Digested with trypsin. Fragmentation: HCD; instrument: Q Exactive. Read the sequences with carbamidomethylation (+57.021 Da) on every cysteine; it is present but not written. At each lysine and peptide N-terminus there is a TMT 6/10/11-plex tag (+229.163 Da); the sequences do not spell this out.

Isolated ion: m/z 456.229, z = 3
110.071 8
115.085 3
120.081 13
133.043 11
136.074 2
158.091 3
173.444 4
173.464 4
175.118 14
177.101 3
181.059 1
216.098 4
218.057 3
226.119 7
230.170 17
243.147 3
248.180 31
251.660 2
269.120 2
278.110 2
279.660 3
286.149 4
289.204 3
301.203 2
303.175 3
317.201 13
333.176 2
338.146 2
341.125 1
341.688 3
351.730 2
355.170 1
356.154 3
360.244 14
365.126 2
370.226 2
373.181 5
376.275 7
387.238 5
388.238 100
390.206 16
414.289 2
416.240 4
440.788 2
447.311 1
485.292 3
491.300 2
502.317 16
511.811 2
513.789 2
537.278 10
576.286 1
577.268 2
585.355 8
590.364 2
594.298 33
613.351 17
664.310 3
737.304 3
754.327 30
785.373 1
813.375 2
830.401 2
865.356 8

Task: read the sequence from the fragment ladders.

Precursor record: m/z 456.229 | charge 3+ | neutral mass 1365.665 Da.

For the y series, read from the C-terminus and start from water plus a proton (19.018):
y1 175.118: +156.100 = R
y2 303.175: +128.057 = Q
y3 390.206: +87.031 = S
y4 537.278: +147.072 = F
y5 594.298: +57.020 = G
y6 754.327: +160.029 = C(+57.02)
MH+ minus the last y ion: 612.35 = an unread stretch

b series read N-terminus first; origin at a proton (1.007):
b1 317.201: +316.194 = S with the terminal +229.16
b2 388.238: +71.037 = A
b3 485.292: +97.054 = P
b4 613.351: +128.059 = Q
b6 830.401: +217.050 = perhaps C(+57.02) + G (order unknown)

Match = SAPQCGFSQR, mass (calc.) = 1365.666 Da.

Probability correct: 0.99
Matched peaks: [(120.081, "imm F"), (133.043, "imm C(cam)"), (158.091, "y1-NH3"), (175.118, "y1"), (216.098, "int(SQ)"), (218.057, "int(CG)"), (226.119, "int(PQ)"), (230.170, "intact tag"), (286.149, "y2-NH3"), (289.204, "a1"), (303.175, "y2"), (317.201, "b1"), (360.244, "a2"), (365.126, "int(CGF)"), (370.226, "b2-H2O"), (373.181, "y3-NH3"), (388.238, "b2"), (390.206, "y3"), (485.292, "b3"), (537.278, "y4"), (576.286, "y5-H2O"), (577.268, "y5-NH3"), (585.355, "a4"), (594.298, "y5"), (613.351, "b4"), (737.304, "y6-NH3"), (754.327, "y6"), (813.375, "b6-NH3"), (830.401, "b6"), (865.356, "y7-NH3")]